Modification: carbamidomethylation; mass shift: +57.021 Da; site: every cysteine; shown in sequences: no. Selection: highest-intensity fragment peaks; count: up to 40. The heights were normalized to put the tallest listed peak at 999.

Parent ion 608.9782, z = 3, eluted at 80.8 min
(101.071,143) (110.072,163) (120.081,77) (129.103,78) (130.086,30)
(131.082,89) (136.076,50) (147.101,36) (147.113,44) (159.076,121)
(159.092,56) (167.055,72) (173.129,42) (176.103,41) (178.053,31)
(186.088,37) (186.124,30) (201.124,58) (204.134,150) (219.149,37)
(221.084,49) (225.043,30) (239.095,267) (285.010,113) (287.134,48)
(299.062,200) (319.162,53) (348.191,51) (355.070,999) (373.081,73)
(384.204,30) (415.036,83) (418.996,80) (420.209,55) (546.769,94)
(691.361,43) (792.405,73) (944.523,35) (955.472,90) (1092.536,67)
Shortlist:
#1 TGQTVFVHYTGTLTDGK (secure, 99%)
Modified residues: none
Chemical formula: C81H125N21O27
Explained intensity: 40%
Backbone bonds with an ion: 10 of 16
Organism: Chlamydomonas reinhardtii
Neutral mass: 1823.913 Da
Order not shown by the fragments: T1-G2, T4-V7, G11-L13
Peak annotations:
| m/z | ion |
|---|---|
| 101.07 | imm. Q |
| 110.07 | imm. H |
| 120.08 | imm. F |
| 129.10 | y(1)-H2O+ |
| 130.09 | y(1)-NH3+ |
| 131.08 | a(2)+ |
| 136.08 | imm. Y |
| 147.11 | y(1)+ |
| 159.08 | b(2)+ |
| 186.12 | y(2)-H2O+ |
| 204.13 | y(2)+ |
| 287.13 | b(3)+ |
| 319.16 | y(3)+ |
| 348.19 | internal TVF |
| 384.20 | internal FVH |
| 420.21 | y(4)+ |
| 546.77 | y(10)++ |
| 691.36 | y(7)+ |
| 792.41 | y(8)+ |
| 955.47 | y(9)+ |
| 1092.54 | y(10)+ |

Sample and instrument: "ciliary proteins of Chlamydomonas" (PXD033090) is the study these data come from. The biological material was derived from Chlamydomonas reinhardtii. Sample details: strain: 21gr (CC-1690, mt+); genotype: wild type; material: cilia. Proteins were digested with trypsin. MS instrument: Q Exactive HF | fragmentation: HCD.